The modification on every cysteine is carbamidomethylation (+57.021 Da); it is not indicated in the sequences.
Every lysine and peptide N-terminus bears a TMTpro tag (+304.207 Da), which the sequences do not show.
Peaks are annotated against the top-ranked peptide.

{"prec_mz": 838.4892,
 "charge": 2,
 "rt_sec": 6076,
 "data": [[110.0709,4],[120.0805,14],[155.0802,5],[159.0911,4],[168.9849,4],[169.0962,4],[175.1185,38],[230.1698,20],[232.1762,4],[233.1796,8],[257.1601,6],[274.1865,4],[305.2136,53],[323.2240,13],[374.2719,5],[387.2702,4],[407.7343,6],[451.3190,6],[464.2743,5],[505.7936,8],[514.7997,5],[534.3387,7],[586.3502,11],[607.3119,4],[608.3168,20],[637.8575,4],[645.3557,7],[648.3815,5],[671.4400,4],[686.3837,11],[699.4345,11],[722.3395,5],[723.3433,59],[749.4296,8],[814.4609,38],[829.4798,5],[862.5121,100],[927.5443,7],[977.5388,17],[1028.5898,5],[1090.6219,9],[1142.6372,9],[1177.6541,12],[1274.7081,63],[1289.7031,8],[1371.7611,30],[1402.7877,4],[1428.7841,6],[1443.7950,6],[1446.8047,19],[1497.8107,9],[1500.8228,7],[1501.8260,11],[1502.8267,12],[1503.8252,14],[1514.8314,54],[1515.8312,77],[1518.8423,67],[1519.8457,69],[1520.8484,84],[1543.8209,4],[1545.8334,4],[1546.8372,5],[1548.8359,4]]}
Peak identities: y1 +R = 175.1185 | y2 +V = 274.1865 | y3 +L = 387.2702 | y4 +F = 534.3387 | y5 +N = 648.3815 | y6 +T = 749.4296 | y7 +L = 862.5121 | y8 +D = 977.5388 | y9 +I = 1090.6219 | y10 +S = 1177.6541 | y11 +P = 1274.7081 | y11++ = 637.8575 | b3 +PPS = 586.3502 | b4 +I = 699.4345 | b5 +D = 814.4609 | b6 +L = 927.5443 | b7 +T = 1028.5898 | b8 +N = 1142.6372 | b9 +F = 1289.7031 | b10 +L = 1402.7877 | y2-NH3 = 257.1601 | a1 = 374.2719 | a4 = 671.4400 | precursor-H2O++ = 829.4798 | immonium F = 120.0805 | intact tag = 305.2136
Putative IDs:
* PPSIDLTNFLVR, probability 0.99
Modifications: only the fixed ones; Formula: C71[13C]7H127N17[15N]2O21; Monoisotopic mass: 1674.9629 Da; Error: +0.5 ppm; Explained intensity: 40%; Species: Homo sapiens; Termini: one end was not made by the enzyme; Residues whose order the peaks leave open: none

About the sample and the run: The sample under study is from Homo sapiens. The proteins were cleaved with trypsin. MS/MS on Orbitrap Exploris 480, fragmentation by HCD.